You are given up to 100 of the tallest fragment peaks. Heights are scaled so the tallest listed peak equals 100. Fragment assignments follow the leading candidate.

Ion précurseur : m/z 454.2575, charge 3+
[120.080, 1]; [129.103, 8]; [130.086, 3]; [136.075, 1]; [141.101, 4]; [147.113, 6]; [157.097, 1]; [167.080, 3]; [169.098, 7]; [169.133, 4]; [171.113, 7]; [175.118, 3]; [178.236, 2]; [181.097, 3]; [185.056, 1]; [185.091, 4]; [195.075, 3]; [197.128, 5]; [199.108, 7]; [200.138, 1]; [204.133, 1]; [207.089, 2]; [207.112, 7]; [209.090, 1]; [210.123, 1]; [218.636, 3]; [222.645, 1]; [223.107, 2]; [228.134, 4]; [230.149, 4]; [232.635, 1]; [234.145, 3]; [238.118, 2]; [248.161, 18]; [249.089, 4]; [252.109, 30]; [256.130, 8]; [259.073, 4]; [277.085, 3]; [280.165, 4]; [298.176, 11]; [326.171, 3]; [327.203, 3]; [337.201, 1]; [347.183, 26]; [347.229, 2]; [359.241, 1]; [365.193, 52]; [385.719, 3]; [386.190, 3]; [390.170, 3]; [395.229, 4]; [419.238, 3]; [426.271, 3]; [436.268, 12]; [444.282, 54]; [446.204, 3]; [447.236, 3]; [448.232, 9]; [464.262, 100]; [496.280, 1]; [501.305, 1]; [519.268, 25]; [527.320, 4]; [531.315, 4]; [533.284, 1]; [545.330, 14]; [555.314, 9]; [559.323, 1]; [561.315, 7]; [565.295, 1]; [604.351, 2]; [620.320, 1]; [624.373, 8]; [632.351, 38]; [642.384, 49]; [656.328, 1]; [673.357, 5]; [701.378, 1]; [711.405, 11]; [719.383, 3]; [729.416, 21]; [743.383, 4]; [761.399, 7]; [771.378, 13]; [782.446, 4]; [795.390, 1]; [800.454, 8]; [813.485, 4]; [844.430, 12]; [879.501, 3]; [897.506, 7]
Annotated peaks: 147.113 (y1), 248.161 (y2), 347.229 (y3), 444.282 (y4), 222.645 (y4++), 545.330 (y5), 642.384 (y6), 729.416 (y7), 800.454 (y8), 897.506 (y9), 252.109 (b2), 365.193 (b3), 464.262 (b4), 232.635 (b4++), 561.315 (b5), 632.351 (b6), 719.383 (b7), 129.103 (y1-H2O), 130.086 (y1-NH3), 230.149 (y2-H2O), 426.271 (y4-H2O), 527.320 (y5-H2O), 624.373 (y6-H2O), 711.405 (y7-H2O), 782.446 (y8-H2O), 879.501 (y9-H2O), 347.183 (b3-H2O), 447.236 (b4-NH3), 701.378 (b7-H2O), 337.201 (a3), 436.268 (a4), 141.101 (internal PA-CO), 157.097 (internal SP-CO), 167.080 (internal SP-H2O), 169.098 (internal PA), 169.133 (internal VP-CO), 171.113 (internal PT-CO), 181.097 (internal PT-H2O), 185.091 (internal SP), 197.128 (internal VP), 199.108 (internal PT), 200.138 (internal NL-CO), 228.134 (internal NL), 238.118 (internal PAS-H2O), 256.130 (internal PAS), 280.165 (internal TPV-H2O), 298.176 (internal TPV), 327.203 (internal NLV), 395.229 (internal PTPV), 496.280 (internal PTPVT)
Top hit: HNLVPASPTPVTK
Probability: 99%
Elemental formula: C61H101N17O18; Monoisotopic mass: 1359.7510 Da; Precursor mass error: -0.3 ppm; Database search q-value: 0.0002; Source protein: Uncharacterized protein LOC113509034 isoform X3 (LOC113509034, A0A7E5X655); Position in protein: 467-479; Species: Trichoplusia ni

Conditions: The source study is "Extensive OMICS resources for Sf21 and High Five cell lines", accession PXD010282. The study covers Spodoptera frugiperda and Trichoplusia ni. Sample conditions: strain: High Five; material: cells; extract: tryptic peptides, high pH reversed-phase prefractionated; method: MaxQuant Andromeda peak list, HCD FTMS. The enzyme used for digestion was trypsin. Processing: isotope clusters collapsed and converted to charge 1; other peaks left as measured.